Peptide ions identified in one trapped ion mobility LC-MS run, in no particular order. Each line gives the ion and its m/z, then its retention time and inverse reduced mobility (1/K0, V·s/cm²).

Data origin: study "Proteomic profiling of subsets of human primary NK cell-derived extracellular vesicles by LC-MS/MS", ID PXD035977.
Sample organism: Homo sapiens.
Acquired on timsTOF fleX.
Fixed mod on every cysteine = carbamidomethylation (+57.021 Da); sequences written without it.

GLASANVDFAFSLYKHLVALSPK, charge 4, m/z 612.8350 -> 1/K0 0.925, RT 55.1 min
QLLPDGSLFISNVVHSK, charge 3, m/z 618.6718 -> 1/K0 0.955, RT 40.5 min
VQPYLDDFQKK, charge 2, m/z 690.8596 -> 1/K0 1.022, RT 17.3 min
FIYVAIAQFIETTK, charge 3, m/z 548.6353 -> 1/K0 0.859, RT 54.7 min
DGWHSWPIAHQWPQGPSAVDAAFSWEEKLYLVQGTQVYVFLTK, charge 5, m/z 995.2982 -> 1/K0 1.205, RT 60.7 min
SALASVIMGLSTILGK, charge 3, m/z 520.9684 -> 1/K0 0.866, RT 61.8 min
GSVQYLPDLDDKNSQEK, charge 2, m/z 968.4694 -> 1/K0 1.162, RT 20.6 min
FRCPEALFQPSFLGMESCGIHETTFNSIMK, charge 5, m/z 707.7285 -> 1/K0 0.981, RT 46.8 min
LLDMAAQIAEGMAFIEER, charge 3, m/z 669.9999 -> 1/K0 0.951, RT 59.2 min
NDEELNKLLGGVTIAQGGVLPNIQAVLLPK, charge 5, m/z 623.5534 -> 1/K0 0.906, RT 58.6 min
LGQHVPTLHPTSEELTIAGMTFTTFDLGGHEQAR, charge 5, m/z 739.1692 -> 1/K0 1.057, RT 43.3 min
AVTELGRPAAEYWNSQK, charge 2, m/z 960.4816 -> 1/K0 1.155, RT 21.6 min
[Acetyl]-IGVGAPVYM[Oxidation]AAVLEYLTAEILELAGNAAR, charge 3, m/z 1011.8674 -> 1/K0 1.242, RT 65.6 min
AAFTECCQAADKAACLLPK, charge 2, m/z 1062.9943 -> 1/K0 1.274, RT 27.1 min
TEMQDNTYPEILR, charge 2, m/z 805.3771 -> 1/K0 1.071, RT 26.6 min
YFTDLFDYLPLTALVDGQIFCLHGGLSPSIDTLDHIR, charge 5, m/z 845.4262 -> 1/K0 1.085, RT 65.2 min
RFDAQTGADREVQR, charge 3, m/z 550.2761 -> 1/K0 0.871, RT 8.6 min
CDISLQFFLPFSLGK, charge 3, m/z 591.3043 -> 1/K0 0.900, RT 60.1 min
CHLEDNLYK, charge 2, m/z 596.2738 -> 1/K0 0.936, RT 11.6 min
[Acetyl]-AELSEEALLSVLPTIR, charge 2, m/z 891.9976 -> 1/K0 1.238, RT 63.6 min
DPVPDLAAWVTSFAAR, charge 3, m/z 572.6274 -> 1/K0 0.881, RT 59.9 min
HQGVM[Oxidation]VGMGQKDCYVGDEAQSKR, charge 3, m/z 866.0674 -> 1/K0 1.100, RT 8.7 min